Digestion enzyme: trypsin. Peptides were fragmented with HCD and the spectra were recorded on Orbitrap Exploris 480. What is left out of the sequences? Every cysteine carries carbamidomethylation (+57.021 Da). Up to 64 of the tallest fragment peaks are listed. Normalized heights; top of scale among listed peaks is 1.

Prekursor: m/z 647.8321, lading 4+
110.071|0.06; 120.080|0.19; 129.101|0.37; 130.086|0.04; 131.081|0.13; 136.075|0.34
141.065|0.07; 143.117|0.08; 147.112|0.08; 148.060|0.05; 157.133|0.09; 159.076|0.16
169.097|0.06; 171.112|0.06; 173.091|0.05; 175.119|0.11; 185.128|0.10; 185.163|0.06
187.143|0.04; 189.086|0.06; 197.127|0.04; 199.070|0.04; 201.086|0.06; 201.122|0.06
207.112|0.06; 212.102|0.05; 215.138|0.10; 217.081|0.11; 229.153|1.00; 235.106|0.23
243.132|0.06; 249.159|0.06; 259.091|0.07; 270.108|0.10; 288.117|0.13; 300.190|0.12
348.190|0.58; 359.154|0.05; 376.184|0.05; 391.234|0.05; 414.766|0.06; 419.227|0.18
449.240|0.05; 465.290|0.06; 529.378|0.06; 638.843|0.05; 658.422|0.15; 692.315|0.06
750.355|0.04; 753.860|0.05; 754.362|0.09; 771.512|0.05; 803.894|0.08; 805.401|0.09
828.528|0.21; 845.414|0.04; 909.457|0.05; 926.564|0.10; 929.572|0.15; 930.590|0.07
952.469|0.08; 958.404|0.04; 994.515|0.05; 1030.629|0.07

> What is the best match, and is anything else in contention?
ASEALEGLKGDNEDETTGIEIIKR - firm, 99%

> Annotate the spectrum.
175.119: y1, 529.378: y4, 658.422: y5, 771.512: y6, 828.528: y7, 414.766: y7(2+), 929.572: y8, 465.290: y8(2+), 1030.629: y9, 845.414: y15(2+), 909.457: y16(2+), 994.515: y18(2+), 159.076: b2, 288.117: b3, 359.154: b4, 805.401: b23(3+), 141.065: b2-18, 270.108: b3-18, 131.081: a2

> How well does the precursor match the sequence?
Calc. m/z 647.8317, error +0.6 ppm.

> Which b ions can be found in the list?
b2, b3, b4 and b23.

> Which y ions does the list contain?
y1, y4, y5, y6, y7, y8, y9, y15, y16 and y18.